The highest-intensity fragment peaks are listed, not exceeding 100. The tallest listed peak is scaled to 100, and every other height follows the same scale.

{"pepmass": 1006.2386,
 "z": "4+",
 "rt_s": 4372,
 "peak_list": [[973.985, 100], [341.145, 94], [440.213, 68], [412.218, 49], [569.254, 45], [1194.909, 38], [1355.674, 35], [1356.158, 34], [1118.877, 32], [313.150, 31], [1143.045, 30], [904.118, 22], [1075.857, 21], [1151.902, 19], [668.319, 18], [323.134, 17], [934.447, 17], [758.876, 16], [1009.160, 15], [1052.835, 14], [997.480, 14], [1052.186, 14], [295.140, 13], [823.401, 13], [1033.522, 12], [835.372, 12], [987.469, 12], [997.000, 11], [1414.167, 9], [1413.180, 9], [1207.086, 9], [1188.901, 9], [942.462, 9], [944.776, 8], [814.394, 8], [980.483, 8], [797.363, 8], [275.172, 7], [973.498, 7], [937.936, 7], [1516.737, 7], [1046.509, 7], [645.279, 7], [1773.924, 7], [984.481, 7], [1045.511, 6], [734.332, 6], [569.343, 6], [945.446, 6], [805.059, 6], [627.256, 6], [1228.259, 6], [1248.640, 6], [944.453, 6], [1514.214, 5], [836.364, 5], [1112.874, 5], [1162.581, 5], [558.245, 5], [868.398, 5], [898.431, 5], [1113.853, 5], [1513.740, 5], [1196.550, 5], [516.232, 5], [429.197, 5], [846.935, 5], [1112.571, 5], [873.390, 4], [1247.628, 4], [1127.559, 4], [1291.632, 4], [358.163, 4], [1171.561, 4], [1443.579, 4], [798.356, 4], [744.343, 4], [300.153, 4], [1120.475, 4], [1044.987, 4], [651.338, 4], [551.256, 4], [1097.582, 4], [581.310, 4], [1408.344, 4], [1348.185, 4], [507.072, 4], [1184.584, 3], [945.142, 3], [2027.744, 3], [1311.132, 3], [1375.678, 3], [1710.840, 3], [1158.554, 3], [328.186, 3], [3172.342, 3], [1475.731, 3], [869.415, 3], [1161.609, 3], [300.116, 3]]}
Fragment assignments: 275.172 (y3 +AGK), 734.332 (y7), 835.372 (y8 +T), 934.447 (y9 +V), 1033.522 (y10 +V), 1161.609 (y11 +K), 581.310 (y11²⁺), 1516.737 (y14 +PEE), 758.876 (y14²⁺), 823.401 (y15²⁺ +E), 937.936 (y18²⁺ +GGD), 987.469 (y19²⁺ +V), 1044.987 (y20²⁺ +D), 1143.045 (y22²⁺ +PV), 1207.086 (y23²⁺ +K), 805.059 (y23³⁺), 1355.674 (y26²⁺ +PTV), 904.118 (y26³⁺), 1413.180 (y27²⁺ +D), 942.462 (y27³⁺), 1009.160 (y29³⁺ +SL), 1052.186 (y30³⁺ +E), 1075.857 (y31³⁺ +A), 1118.877 (y32³⁺ +E), 1151.902 (y33³⁺ +V), 1194.909 (y34³⁺ +E), 341.145 (b4), 440.213 (b5 +V), 569.254 (b6 +E), 668.319 (b7 +V), 797.363 (b8 +E), 868.398 (b9 +A), 869.415 (b17²⁺), 814.394 (y15-H2O²⁺), 1247.628 (y24-H2O²⁺), 323.134 (b4-H2O), 551.256 (b6-H2O), 313.150 (a4), 412.218 (a5), 300.153 (internal-AVE), 328.186 (internal-VEV), 358.163 (internal-EVE), 429.197 (internal-EVEA)
Peptide call: [-17.0265]-QGTAVEVEAESLDPTVKPVDVGGDEPEEKVVTSENEAGK
Confidence in the match: 99%
Next best: none
Bond coverage: 22 of 38 | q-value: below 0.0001 | Protein match: Nuclear autoantigenic sperm protein (NASP, P49321) | Position in protein: 289-327 | Order not fixed by the main ion series: Q1-A4, S11-L12, P14-V16, P18-V19, G22-D24, P26-E28, S33-E36, A37-K39

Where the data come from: Organism of origin: Homo sapiens. Sample conditions: strain: HEK293; material: cell lysate; extract: GFP-Trap affinity pull-down. Peptides were produced with trypsin as the protease. Spectra were acquired by HCD fragmentation; the instrument was Q Exactive HF-X.